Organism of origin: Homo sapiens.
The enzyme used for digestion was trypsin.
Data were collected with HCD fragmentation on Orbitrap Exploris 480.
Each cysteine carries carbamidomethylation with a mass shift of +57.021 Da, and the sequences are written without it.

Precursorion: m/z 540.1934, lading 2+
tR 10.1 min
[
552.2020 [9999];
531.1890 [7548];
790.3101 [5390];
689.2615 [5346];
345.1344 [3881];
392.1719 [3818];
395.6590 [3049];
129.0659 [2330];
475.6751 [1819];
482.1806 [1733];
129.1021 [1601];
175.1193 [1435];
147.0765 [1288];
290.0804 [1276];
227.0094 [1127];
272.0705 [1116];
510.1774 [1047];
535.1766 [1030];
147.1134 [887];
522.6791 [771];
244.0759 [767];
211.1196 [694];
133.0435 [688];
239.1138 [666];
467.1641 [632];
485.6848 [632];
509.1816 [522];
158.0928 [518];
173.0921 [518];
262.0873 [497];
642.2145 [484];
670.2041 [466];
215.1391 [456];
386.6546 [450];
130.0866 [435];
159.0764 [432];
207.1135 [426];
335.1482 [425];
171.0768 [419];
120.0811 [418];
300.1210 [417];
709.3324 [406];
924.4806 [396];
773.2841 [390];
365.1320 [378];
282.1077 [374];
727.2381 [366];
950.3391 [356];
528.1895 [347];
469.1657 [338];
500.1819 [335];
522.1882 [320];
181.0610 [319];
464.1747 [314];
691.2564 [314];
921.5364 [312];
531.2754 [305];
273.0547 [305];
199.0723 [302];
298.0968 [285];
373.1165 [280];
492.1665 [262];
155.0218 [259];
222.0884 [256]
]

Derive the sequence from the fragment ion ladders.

The precursor's neutral mass is 1078.372 Da, given m/z 540.1934 and charge 2+.

y fragments, read from the C-terminus, starting with one water and one proton (19.018):
y1 175.1193: +156.1015 = R
y2 335.1482: +160.0289 = C(+57.02)
y3 392.1719: +57.0237 = G
y4 552.2020: +160.0301 = C(+57.02)
y5 689.2615: +137.0595 = H
y6 790.3101: +101.0486 = T
y7 950.3391: +160.0290 = C(+57.02)
From: last y ion; to: whole peptide (MH+); difference: 129.04 = E

From the N-terminus, the b series, with one proton (1.007) as its origin:
b2 290.0804: +289.0731 = a gap consistent with C(+57.02) + E
b4 528.1895: +238.1091 = a gap consistent with H + T

The spectrum matches ECTHCGCR, whose calculated mass is 1078.374 Da.

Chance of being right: 99%
Annotated peaks: {"C(cam) immonium": 133.0435, "y1-NH3+": 158.0928, "y1+": 175.1193, "int. TH-CO": 211.1196, "int. TH": 239.1138, "a2+": 262.0873, "b2-H2O+": 272.0705, "b2+": 290.0804, "int. HC": 298.0968, "y2+": 335.1482, "y5++": 345.1344, "y6-H2O++": 386.6546, "y3+": 392.1719, "y6++": 395.6590, "y7-NH3++": 467.1641, "y7++": 475.6751, "b4-H2O+": 510.1774, "b4+": 528.1895, "prec-H2O++": 531.1890, "y4-NH3+": 535.1766, "y4+": 552.2020, "b5-H2O+": 670.2041, "y5+": 689.2615, "y6-NH3+": 773.2841, "y6+": 790.3101, "y7+": 950.3391}